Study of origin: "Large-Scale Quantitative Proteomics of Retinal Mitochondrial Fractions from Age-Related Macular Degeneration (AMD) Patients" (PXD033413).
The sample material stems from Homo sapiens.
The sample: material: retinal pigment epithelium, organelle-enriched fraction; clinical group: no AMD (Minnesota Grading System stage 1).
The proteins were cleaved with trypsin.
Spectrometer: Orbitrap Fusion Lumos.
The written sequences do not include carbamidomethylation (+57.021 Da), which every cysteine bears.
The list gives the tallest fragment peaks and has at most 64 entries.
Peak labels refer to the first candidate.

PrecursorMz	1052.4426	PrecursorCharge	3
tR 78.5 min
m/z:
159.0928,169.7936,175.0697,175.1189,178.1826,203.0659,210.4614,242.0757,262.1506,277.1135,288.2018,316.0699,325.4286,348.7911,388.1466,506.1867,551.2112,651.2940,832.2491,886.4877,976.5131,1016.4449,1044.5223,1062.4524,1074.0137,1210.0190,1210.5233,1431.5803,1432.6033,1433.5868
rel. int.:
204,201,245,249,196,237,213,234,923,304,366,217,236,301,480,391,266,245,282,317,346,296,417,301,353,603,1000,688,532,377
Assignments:
175.1189 → y1 +R
262.1506 → y2 +S
651.2940 → y5 +HHD
1016.4449 → y8 +MAY
1431.5803 → y12
1210.0190 → y21(2+)
203.0659 → b2 +DS
388.1466 → b4 +GQ
551.2112 → b5 +Y
242.0757 → b3-H2O
175.0697 → a2
159.0928 → imm. W
1210.5233 → y21(2+) M+1
Candidate: DSGQYWPSIYHTMASPCSAMAYHHDSR [highly likely, 90%]
PTMs: only the fixed ones; Cleavages seen: 9 of 26; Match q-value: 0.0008; Protein match: WD repeat and FYVE domain-containing protein 1 (WDFY1, Q8IWB7); Species: Homo sapiens; Observed mass: 3154.306 Da; Residues the ladder does not order: D1-S2, G3-Q4, P7-S15, P16-A19, M20-Y22, H23-D25